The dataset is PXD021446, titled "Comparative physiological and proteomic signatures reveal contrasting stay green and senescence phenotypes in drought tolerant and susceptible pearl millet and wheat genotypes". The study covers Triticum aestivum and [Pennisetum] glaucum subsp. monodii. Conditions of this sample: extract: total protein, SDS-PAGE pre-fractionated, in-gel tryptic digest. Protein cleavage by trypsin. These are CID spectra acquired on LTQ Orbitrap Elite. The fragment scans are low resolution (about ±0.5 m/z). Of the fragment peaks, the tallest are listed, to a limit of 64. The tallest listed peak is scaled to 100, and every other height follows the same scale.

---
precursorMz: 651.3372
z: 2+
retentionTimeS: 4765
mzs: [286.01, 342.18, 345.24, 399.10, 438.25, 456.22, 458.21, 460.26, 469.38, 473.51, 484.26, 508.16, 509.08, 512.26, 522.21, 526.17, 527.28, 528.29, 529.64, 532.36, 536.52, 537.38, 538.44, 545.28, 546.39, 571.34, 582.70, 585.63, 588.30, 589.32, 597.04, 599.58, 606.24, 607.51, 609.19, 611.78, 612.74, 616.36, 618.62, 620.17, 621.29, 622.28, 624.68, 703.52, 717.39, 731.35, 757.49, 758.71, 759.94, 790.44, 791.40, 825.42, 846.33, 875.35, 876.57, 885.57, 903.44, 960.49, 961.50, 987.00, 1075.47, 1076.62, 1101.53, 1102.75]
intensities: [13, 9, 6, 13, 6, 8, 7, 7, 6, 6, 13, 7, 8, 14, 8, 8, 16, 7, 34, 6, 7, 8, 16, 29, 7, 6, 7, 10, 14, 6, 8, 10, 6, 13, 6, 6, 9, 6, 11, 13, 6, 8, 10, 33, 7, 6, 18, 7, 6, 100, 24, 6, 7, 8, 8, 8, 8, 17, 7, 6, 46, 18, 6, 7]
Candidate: LLDGLSDQDLGR (0.99)
Modified residues: none
Chemical formula: C54H92N16O21
Calculated mass: 1300.6623 Da
Share of listed intensity explained: 46%
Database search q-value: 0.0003
Observed mass: 1300.660 Da
Stretches of unproven order: L10-R12
Fragment assignments: y3 = 345.24; y4 = 460.26; y5 = 588.30; y6 = 703.52; y7 = 790.44; y8 = 903.44; y9 = 960.49; y10 = 1075.47; y10^2 = 538.44; b3 = 342.18; b4 = 399.10; b5 = 512.26; b8-NH3 = 825.42; a5 = 484.26; y5 isotope = 589.32; y7 isotope = 791.40; y9 isotope = 961.50; y10 isotope = 1076.62